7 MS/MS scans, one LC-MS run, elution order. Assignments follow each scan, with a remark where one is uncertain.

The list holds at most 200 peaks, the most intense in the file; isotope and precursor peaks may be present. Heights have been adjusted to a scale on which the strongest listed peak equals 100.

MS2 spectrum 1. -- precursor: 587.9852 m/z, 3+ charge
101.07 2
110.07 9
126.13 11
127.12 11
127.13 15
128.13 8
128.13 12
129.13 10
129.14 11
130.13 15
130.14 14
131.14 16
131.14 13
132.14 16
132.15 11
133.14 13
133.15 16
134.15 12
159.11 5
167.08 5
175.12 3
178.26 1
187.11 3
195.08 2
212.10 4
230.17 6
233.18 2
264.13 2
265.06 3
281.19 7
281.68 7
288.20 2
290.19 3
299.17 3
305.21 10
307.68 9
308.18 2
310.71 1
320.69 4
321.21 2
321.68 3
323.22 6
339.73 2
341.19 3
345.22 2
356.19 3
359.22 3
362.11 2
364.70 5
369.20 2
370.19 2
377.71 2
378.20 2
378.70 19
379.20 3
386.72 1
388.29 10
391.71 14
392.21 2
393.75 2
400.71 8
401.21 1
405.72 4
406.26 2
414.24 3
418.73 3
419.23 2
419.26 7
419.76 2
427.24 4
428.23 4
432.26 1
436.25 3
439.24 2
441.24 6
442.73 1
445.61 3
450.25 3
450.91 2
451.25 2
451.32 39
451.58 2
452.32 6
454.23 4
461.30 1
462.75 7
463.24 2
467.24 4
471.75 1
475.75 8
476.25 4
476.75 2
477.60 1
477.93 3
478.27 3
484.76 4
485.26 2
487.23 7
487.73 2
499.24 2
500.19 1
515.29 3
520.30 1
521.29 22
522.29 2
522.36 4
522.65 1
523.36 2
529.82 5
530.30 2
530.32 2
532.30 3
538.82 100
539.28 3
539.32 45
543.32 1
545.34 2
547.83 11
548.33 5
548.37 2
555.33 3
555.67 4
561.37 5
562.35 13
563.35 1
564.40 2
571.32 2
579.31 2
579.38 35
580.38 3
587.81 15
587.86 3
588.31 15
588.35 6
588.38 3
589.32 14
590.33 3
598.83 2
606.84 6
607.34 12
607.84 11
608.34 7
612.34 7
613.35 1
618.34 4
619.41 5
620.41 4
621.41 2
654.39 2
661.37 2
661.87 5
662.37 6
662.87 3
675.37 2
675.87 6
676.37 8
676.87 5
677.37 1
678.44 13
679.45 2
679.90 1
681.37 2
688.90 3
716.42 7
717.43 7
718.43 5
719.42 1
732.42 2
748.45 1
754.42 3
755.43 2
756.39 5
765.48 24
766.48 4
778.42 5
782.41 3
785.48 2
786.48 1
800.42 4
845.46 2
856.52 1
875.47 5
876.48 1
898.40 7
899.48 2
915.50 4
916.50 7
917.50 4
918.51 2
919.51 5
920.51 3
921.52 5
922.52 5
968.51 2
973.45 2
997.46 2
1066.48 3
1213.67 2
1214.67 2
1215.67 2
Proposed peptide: (tmtpro)-NTS(ph)PNVSVQK(tmtpro), probability 0.60 or (tmtpro)-NT(ph)SPNVSVQK(tmtpro), probability 0.10
The peaks do not settle the modification site.
Fragment ions for the first candidate: 451.32 is y1, 579.38 is y2, 290.19 is y2^2, 678.44 is y3, 339.73 is y3^2, 765.48 is y4, 359.22 is y7^3, 419.26 is b1, 520.30 is b2, 898.40 is b5, 997.46 is b6, 561.37 is y2-H2O, 562.35 is y2-NH3, 281.68 is y2-NH3^2, 748.45 is y4-NH3, 529.82 is y7-NH3^2, 800.42 is b5-H3PO4, 899.48 is b6-H3PO4, 1066.48 is b7-H2O, 101.07 is Imm-Q, 305.21 is whole tag, 126.13 is reporter, 127.12 is reporter, 127.13 is reporter, 128.13 is reporter, 128.13 is reporter, 129.13 is reporter, 129.14 is reporter, 130.13 is reporter, 130.14 is reporter, 131.14 is reporter, 131.14 is reporter, 132.14 is reporter, 132.15 is reporter, 133.14 is reporter, 133.15 is reporter, 134.15 is reporter, 452.32 is y1 13C, 530.32 is y7-NH3^2 13C, 563.35 is y2-NH3 13C, 580.38 is y2 13C, 679.45 is y3 13C, 766.48 is y4 13C

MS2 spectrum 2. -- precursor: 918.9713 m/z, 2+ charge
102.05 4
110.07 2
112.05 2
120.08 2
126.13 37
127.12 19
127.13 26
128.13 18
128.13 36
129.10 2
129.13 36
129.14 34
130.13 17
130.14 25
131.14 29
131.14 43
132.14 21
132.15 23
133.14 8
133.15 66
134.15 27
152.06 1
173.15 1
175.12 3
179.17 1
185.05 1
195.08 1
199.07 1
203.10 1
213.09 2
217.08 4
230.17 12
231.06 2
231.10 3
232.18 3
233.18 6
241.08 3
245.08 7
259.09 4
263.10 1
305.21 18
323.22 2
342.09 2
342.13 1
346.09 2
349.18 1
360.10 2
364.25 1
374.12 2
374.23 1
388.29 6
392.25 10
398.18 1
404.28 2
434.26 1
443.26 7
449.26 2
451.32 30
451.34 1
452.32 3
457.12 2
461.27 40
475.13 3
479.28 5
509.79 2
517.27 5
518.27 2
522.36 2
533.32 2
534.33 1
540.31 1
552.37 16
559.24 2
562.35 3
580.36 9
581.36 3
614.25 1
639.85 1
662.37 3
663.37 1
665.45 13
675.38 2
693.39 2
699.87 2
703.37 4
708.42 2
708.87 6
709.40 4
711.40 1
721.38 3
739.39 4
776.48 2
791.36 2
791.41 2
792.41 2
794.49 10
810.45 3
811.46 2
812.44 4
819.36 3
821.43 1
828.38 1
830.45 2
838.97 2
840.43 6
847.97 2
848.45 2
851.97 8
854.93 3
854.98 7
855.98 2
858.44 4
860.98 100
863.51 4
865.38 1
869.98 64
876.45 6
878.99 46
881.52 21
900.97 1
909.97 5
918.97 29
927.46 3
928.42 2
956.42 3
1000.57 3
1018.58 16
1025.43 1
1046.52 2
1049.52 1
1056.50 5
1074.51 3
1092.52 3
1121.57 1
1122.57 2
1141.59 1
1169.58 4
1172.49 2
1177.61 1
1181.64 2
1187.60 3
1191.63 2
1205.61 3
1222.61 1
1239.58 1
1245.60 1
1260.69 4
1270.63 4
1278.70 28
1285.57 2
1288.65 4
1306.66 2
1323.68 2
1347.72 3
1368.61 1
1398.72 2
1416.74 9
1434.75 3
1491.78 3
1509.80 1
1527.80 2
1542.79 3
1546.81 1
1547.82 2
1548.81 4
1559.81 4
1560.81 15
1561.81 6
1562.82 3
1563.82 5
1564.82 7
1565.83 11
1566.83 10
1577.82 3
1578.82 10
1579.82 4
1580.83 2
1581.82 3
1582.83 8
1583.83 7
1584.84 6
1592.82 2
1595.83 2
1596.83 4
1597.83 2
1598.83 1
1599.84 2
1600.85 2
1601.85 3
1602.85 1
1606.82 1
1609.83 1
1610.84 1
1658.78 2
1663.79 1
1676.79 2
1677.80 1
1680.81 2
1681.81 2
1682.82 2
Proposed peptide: (tmtpro)-SS(ph)PYHSELTK(tmtpro), probability 0.99
Fragment ions: 451.32 is y1, 552.37 is y2, 665.45 is y3, 794.49 is y4, 881.52 is y5, 1018.58 is y6, 509.79 is y6^2, 1181.64 is y7, 1278.70 is y8, 639.85 is y8^2, 392.25 is b1, 559.24 is b2, 819.36 is b4, 956.42 is b5, 1172.49 is b7, 1285.57 is b8, 776.48 is y4-H2O, 863.51 is y5-H2O, 1000.57 is y6-H2O, 1260.69 is y8-H2O, 1347.72 is y9-H3PO4, 461.27 is b2-H3PO4, 721.38 is b4-H3PO4, 858.44 is b5-H3PO4, 1025.43 is b6-H2O, 1074.51 is b7-H3PO4, 1187.60 is b8-H3PO4, 1288.65 is b9-H3PO4, 1368.61 is b9-H2O, 364.25 is a1, 791.36 is a4, 928.42 is a5, 869.98 is precursor-H3PO4^2, 909.97 is precursor-H2O^2, 918.97 is precursor^2, 398.18 is int PYH, 614.25 is int PYHSE, 102.05 is Imm-E, 110.07 is Imm-H, 305.21 is whole tag, 126.13 is reporter, 127.12 is reporter, 127.13 is reporter, 128.13 is reporter, 128.13 is reporter, 129.13 is reporter, 129.14 is reporter, 130.13 is reporter, 130.14 is reporter, 131.14 is reporter, 131.14 is reporter, 132.14 is reporter, 132.15 is reporter, 133.14 is reporter, 133.15 is reporter, 134.15 is reporter, 452.32 is y1 13C

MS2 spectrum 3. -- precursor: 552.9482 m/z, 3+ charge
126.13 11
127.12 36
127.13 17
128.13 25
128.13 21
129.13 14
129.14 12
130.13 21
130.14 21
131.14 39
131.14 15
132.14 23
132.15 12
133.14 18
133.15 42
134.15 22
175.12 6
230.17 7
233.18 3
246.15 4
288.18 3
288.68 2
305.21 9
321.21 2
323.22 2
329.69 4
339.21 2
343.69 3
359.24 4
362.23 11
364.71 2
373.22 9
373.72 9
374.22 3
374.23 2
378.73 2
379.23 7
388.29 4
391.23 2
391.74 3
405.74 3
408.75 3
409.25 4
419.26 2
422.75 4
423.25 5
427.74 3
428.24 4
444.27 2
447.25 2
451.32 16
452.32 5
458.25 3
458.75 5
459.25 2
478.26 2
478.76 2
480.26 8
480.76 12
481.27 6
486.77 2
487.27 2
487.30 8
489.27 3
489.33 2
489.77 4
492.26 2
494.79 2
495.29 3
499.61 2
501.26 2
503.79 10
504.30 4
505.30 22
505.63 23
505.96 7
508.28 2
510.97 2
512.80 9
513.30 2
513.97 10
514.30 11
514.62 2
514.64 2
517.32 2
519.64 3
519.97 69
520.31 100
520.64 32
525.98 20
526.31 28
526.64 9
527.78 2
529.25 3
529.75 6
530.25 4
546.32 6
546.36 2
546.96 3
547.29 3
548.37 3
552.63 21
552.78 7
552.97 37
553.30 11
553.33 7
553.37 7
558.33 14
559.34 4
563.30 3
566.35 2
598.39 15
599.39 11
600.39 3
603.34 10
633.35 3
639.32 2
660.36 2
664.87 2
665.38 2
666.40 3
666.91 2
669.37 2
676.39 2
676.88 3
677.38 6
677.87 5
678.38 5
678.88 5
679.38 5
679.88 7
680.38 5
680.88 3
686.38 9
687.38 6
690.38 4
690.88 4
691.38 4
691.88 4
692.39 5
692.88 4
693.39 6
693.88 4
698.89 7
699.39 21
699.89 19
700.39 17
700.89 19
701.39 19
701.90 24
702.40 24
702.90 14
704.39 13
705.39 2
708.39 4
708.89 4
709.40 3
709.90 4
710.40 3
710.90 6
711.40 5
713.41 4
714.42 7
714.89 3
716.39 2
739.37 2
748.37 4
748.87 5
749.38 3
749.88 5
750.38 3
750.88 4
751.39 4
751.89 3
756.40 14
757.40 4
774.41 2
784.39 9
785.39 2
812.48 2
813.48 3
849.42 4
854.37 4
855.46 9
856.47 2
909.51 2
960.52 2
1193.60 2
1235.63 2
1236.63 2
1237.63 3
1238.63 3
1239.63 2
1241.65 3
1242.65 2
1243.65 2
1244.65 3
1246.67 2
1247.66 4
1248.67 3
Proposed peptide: (tmtpro)-GPSGTVS(ph)EAQLAR, probability 0.90
Fragment ions: 175.12 is y1, 246.15 is y2, 359.24 is y3, 487.30 is y4, 558.33 is y5, 854.37 is y7, 362.23 is b1, 546.32 is b3, 603.34 is b4, 704.39 is b5, 669.37 is y6-H2O, 756.40 is y7-H3PO4, 855.46 is y8-H3PO4, 428.24 is y8-H3PO4^2, 686.38 is b5-H2O, 676.39 is a5, 305.21 is whole tag, 126.13 is reporter, 127.12 is reporter, 127.13 is reporter, 128.13 is reporter, 128.13 is reporter, 129.13 is reporter, 129.14 is reporter, 130.13 is reporter, 130.14 is reporter, 131.14 is reporter, 131.14 is reporter, 132.14 is reporter, 132.15 is reporter, 133.14 is reporter, 133.15 is reporter, 134.15 is reporter, 559.34 is y5 13C, 687.38 is b5-H2O 13C, 705.39 is b5 13C, 757.40 is y7-H3PO4 13C, 856.47 is y8-H3PO4 13C

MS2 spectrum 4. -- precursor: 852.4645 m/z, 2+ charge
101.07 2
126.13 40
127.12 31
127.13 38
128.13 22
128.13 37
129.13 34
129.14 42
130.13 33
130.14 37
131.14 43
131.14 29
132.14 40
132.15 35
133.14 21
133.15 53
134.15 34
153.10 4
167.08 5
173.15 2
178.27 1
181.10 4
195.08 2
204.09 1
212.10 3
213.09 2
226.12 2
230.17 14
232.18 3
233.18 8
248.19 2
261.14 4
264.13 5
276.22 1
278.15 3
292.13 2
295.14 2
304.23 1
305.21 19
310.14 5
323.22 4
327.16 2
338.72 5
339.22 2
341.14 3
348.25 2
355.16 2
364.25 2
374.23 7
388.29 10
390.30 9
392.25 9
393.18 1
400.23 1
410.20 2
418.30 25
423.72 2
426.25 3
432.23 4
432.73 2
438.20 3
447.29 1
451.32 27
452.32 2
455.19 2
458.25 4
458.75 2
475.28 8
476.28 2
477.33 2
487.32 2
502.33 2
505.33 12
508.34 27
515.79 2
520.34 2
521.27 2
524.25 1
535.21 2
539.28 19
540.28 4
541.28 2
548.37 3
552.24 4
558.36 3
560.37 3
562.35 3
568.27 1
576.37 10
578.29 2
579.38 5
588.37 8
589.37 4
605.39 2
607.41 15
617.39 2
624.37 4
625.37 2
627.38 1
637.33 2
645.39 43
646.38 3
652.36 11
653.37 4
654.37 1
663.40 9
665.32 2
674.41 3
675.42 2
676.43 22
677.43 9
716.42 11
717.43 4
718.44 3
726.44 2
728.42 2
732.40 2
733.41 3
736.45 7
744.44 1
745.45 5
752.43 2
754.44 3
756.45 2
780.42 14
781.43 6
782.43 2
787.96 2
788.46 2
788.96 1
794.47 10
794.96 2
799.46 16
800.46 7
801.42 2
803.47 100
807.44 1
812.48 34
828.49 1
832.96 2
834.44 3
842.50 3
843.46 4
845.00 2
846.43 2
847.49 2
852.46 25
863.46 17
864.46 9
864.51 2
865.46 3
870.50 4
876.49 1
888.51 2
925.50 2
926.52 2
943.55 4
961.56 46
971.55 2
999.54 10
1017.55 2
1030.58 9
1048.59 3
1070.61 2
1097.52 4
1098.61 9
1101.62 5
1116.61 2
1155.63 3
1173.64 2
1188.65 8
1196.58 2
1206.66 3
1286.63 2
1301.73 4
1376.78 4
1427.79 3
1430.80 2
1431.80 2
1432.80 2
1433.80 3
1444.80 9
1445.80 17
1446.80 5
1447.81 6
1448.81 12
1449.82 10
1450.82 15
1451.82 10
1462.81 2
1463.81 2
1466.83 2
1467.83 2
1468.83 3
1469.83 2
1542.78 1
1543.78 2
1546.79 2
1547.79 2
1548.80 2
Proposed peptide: (tmtpro)-LSAS(ph)PQEVGK(tmtpro), probability 0.99
Fragment ions: 451.32 is y1, 508.34 is y2, 607.41 is y3, 736.45 is y4, 864.51 is y5, 961.56 is y6, 1286.63 is y9, 418.30 is b1, 505.33 is b2, 576.37 is b3, 1097.52 is b7, 1196.58 is b8, 718.44 is y4-H2O, 847.49 is y5-NH3, 943.55 is y6-H2O, 1030.58 is y7-H3PO4, 515.79 is y7-H3PO4^2, 1101.62 is y8-H3PO4, 1188.65 is y9-H3PO4, 487.32 is b2-H2O, 558.36 is b3-H2O, 645.39 is b4-H3PO4, 870.50 is b6-H3PO4, 999.54 is b7-H3PO4, 1098.61 is b8-H3PO4, 1155.63 is b9-H3PO4, 390.30 is a1, 477.33 is a2, 548.37 is a3, 803.47 is precursor-H3PO4^2, 843.46 is precursor-H2O^2, 852.46 is precursor^2, 226.12 is int PQ, 355.16 is int PQE, 101.07 is Imm-Q, 305.21 is whole tag, 126.13 is reporter, 127.12 is reporter, 127.13 is reporter, 128.13 is reporter, 128.13 is reporter, 129.13 is reporter, 129.14 is reporter, 130.13 is reporter, 130.14 is reporter, 131.14 is reporter, 131.14 is reporter, 132.14 is reporter, 132.15 is reporter, 133.14 is reporter, 133.15 is reporter, 134.15 is reporter, 452.32 is y1 13C

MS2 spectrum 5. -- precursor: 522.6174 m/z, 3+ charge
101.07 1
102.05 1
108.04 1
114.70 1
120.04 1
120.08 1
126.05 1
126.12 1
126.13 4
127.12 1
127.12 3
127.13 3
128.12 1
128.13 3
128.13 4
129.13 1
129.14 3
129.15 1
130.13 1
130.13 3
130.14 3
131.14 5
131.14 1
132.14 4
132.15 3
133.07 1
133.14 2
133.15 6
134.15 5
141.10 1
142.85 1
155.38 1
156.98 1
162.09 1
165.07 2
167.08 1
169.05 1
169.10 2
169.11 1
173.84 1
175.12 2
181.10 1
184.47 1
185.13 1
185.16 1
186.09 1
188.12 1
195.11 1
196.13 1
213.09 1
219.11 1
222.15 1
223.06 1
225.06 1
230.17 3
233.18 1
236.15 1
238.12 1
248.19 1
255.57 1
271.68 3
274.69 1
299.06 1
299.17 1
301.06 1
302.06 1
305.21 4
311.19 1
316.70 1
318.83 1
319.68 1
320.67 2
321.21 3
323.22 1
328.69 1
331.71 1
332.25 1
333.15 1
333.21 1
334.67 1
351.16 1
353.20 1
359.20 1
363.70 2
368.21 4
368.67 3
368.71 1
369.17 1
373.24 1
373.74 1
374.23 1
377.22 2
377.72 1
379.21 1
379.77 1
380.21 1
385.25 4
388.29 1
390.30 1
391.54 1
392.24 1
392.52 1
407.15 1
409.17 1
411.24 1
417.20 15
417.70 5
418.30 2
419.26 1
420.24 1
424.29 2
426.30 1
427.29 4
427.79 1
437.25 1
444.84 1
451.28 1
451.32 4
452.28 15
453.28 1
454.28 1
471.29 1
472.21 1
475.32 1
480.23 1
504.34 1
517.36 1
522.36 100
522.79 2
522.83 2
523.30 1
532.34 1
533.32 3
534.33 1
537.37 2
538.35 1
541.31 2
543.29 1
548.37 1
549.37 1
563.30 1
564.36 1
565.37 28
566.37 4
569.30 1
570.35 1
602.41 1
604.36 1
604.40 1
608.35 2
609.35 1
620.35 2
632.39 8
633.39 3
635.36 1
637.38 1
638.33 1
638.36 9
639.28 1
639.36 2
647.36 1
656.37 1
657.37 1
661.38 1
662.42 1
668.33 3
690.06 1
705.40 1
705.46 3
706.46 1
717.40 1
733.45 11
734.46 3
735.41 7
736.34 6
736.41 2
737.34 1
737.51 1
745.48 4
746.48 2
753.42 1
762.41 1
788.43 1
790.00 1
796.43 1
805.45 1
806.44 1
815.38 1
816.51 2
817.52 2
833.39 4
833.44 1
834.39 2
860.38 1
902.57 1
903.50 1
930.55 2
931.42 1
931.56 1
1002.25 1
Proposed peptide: (tmtpro)-FIPAPPSS(ph)PLR, probability 0.90 or (tmtpro)-FIPAPPS(ph)SPLR, probability 0.05
The peaks do not settle the modification site.
Fragment ions for the first candidate: 175.12 is y1, 385.25 is y3, 639.28 is y5, 736.34 is y6, 368.67 is y6^2, 833.39 is y7, 417.20 is y7^2, 452.28 is b1, 565.37 is b2, 662.42 is b3, 733.45 is b4, 454.28 is y4-H3PO4, 541.31 is y5-H3PO4, 638.36 is y6-H3PO4, 319.68 is y6-H3PO4^2, 735.41 is y7-H3PO4, 815.38 is y7-H2O, 368.21 is y7-H3PO4^2, 903.50 is y9-H3PO4, 424.29 is a1, 537.37 is a2, 705.46 is a4, 141.10 is int PA-CO, 169.10 is int PA, 195.11 is int PP, 120.08 is Imm-F, 305.21 is whole tag, 126.12 is reporter, 126.13 is reporter, 127.12 is reporter, 127.12 is reporter, 127.13 is reporter, 128.12 is reporter, 128.13 is reporter, 128.13 is reporter, 129.13 is reporter, 129.14 is reporter, 130.13 is reporter, 130.13 is reporter, 130.14 is reporter, 131.14 is reporter, 131.14 is reporter, 132.14 is reporter, 132.15 is reporter, 133.14 is reporter, 133.15 is reporter, 134.15 is reporter, 368.71 is y7-H3PO4^2 13C, 369.17 is y6^2 13C, 417.70 is y7^2 13C, 453.28 is b1 13C, 566.37 is b2 13C, 639.36 is y6-H3PO4 13C, 706.46 is a4 13C, 734.46 is b4 13C, 736.41 is y7-H3PO4 13C, 737.34 is y6 13C, 834.39 is y7 13C

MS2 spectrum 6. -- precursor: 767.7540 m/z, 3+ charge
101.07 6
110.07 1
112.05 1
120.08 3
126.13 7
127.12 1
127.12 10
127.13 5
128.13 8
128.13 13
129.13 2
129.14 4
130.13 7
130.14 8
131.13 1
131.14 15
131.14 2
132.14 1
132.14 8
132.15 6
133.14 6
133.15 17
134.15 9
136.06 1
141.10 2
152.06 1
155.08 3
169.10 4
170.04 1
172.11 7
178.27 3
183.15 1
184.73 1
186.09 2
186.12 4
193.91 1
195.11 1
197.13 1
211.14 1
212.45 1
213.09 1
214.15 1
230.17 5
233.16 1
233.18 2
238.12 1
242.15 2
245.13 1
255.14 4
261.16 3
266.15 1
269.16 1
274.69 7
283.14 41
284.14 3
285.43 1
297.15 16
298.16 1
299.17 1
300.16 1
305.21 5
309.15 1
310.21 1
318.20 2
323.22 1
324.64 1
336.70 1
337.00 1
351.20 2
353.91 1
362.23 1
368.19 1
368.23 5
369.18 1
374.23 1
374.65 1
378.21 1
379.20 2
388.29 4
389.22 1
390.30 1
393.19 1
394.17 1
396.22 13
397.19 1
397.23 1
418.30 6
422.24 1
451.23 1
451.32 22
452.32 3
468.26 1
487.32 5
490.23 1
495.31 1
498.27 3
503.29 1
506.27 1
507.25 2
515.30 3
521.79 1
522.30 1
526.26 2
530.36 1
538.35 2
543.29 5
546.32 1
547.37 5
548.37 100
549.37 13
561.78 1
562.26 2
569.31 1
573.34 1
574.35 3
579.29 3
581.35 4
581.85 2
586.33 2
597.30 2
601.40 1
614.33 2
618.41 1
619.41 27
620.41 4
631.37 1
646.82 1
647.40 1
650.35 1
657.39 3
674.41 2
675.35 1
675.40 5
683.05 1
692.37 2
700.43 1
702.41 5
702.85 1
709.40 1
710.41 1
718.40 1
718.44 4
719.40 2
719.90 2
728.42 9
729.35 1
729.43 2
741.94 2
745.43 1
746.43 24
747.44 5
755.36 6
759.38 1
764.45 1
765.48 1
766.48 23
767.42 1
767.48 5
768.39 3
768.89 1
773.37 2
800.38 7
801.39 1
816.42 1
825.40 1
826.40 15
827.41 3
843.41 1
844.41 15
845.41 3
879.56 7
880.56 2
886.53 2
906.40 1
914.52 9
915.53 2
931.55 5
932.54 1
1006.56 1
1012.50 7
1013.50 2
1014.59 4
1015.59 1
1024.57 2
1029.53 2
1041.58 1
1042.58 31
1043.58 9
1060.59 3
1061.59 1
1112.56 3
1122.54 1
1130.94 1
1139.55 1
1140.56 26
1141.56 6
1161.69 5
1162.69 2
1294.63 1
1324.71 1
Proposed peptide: (tmtpro)-LS(ph)STAPAQPGQLFAPK(tmtpro), probability 0.85 or (tmtpro)-LSS(ph)TAPAQPGQLFAPK(tmtpro), probability 0.10
The peaks do not settle the modification site.
Fragment ions for the first candidate: 451.32 is y1, 548.37 is y2, 274.69 is y2^2, 619.41 is y3, 310.21 is y3^2, 879.56 is y5, 1161.69 is y8, 581.35 is y8^2, 418.30 is b1, 773.37 is b4, 844.41 is b5, 1012.50 is b7, 1140.56 is b8, 1294.63 is b10, 530.36 is y2-H2O, 601.40 is y3-H2O, 487.32 is b2-H3PO4, 574.35 is b3-H3PO4, 675.40 is b4-H3PO4, 755.36 is b4-H2O, 746.43 is b5-H3PO4, 826.40 is b5-H2O, 914.52 is b7-H3PO4, 1042.58 is b8-H3PO4, 1122.54 is b8-H2O, 1324.71 is b11-H3PO4, 390.30 is a1, 816.42 is a5, 1112.56 is a8, 141.10 is int AP-CO, 155.08 is int PG, 169.10 is int AP, 186.09 is int GQ, 214.15 is int QL-CO, 233.16 is int LF-CO, 242.15 is int QL, 261.16 is int LF, 283.14 is int QPG, 297.15 is int PAQ, 299.17 is int GQL, 368.19 is int APAQ, 389.22 is int QLF, 396.22 is int PGQL, 451.23 is int PAQPG, 543.29 is int PGQLF, 579.29 is int PAQPGQ, 614.33 is int PGQLFA, 101.07 is Imm-Q, 120.08 is Imm-F, 305.21 is whole tag, 126.13 is reporter, 127.12 is reporter, 127.12 is reporter, 127.13 is reporter, 128.13 is reporter, 128.13 is reporter, 129.13 is reporter, 129.14 is reporter, 130.13 is reporter, 130.14 is reporter, 131.13 is reporter, 131.14 is reporter, 131.14 is reporter, 132.14 is reporter, 132.14 is reporter, 132.15 is reporter, 133.14 is reporter, 133.15 is reporter, 134.15 is reporter, 284.14 is int QPG 13C, 298.16 is int PAQ 13C, 397.23 is int PGQL 13C, 452.32 is y1 13C, 549.37 is y2 13C, 581.85 is y8^2 13C, 620.41 is y3 13C, 747.44 is b5-H3PO4 13C, 827.41 is b5-H2O 13C, 845.41 is b5 13C, 880.56 is y5 13C, 915.53 is b7-H3PO4 13C, 1013.50 is b7 13C, 1043.58 is b8-H3PO4 13C, 1141.56 is b8 13C, 1162.69 is y8 13C

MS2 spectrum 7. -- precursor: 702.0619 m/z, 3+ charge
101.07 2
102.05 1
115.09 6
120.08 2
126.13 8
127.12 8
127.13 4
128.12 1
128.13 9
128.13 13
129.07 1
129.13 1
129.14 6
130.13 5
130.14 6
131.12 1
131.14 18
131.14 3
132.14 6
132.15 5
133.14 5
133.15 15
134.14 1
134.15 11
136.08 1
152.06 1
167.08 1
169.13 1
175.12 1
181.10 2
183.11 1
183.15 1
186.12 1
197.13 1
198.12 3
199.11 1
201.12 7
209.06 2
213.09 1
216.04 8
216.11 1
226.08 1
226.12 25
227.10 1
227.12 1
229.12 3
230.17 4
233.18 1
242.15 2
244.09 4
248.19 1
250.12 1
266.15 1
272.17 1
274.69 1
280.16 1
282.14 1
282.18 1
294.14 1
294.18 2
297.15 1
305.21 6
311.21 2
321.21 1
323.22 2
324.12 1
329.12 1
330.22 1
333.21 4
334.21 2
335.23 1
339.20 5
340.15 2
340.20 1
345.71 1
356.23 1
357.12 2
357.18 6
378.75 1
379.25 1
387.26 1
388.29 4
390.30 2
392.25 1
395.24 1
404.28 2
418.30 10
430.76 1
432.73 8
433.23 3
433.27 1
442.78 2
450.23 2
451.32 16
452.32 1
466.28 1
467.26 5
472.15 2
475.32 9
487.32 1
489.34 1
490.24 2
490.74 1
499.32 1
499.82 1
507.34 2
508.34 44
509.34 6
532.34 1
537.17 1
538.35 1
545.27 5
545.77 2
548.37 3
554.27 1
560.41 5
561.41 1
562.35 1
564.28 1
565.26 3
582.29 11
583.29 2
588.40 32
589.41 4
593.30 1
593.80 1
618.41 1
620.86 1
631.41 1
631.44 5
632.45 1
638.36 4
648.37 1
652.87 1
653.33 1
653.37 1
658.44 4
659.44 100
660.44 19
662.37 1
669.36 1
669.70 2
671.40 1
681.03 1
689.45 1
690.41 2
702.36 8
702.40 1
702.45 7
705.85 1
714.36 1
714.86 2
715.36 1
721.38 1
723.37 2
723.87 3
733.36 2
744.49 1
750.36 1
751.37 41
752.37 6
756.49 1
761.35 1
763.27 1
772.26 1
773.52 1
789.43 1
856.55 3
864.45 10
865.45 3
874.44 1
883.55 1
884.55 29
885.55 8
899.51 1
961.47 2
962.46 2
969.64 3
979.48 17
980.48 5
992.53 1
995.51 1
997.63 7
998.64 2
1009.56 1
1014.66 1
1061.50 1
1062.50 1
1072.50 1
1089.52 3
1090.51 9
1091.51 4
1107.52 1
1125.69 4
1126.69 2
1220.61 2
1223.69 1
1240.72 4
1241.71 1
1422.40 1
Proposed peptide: (tmtpro)-LGLAPQIQDLY(ph)GK(tmtpro), probability 0.99
Fragment ions: 451.32 is y1, 508.34 is y2, 751.37 is y3, 864.45 is y4, 432.73 is y4^2, 979.48 is y5, 490.24 is y5^2, 554.27 is y6^2, 1220.61 is y7, 723.37 is y9^2, 418.30 is b1, 475.32 is b2, 588.40 is b3, 659.44 is b4, 756.49 is b5, 884.55 is b6, 997.63 is b7, 1125.69 is b8, 1240.72 is b9, 733.36 is y3-H2O, 961.47 is y5-H2O, 1089.52 is y6-H2O, 1090.51 is y6-NH3, 545.27 is y6-H2O^2, 714.36 is y9-H2O^2, 1223.69 is b9-NH3, 390.30 is a1, 560.41 is a3, 631.44 is a4, 856.55 is a6, 969.64 is a7, 198.12 is int PQ-CO, 201.12 is int DL-CO, 226.12 is int PQ, 229.12 is int DL, 242.15 is int QI, 244.09 is int QD, 282.18 is int LAP, 297.15 is int APQ, 329.12 is int LY(ph)-CO, 339.20 is int PQI, 357.12 is int LY(ph), 357.18 is int IQD, 467.26 is int PQIQ, 472.15 is int DLY(ph), 582.29 is int PQIQD, 101.07 is Imm-Q, 136.08 is Imm-Y, 216.04 is Imm-Y(ph), 305.21 is whole tag, 126.13 is reporter, 127.12 is reporter, 127.13 is reporter, 128.12 is reporter, 128.13 is reporter, 128.13 is reporter, 129.13 is reporter, 129.14 is reporter, 130.13 is reporter, 130.14 is reporter, 131.14 is reporter, 131.14 is reporter, 132.14 is reporter, 132.15 is reporter, 133.14 is reporter, 133.15 is reporter, 134.14 is reporter, 134.15 is reporter, 227.12 is int PQ 13C, 340.20 is int PQI 13C, 433.23 is y4^2 13C, 452.32 is y1 13C, 490.74 is y5^2 13C, 509.34 is y2 13C, 545.77 is y6-H2O^2 13C, 561.41 is a3 13C, 583.29 is int PQIQD 13C, 589.41 is b3 13C, 632.45 is a4 13C, 660.44 is b4 13C, 723.87 is y9^2 13C, 752.37 is y3 13C, 865.45 is y4 13C, 885.55 is b6 13C, 980.48 is y5 13C, 998.64 is b7 13C, 1091.51 is y6-NH3 13C, 1126.69 is b8 13C, 1241.71 is b9 13C

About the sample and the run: TMT-labelled peptides enriched for phosphopeptides (pS/pT/pY), fractionated, analysed by LC-MS with a 180 min gradient. Sample conditions: fraction: 1. The enzyme used for digestion was trypsin. Tandem mass spectra were obtained by HCD.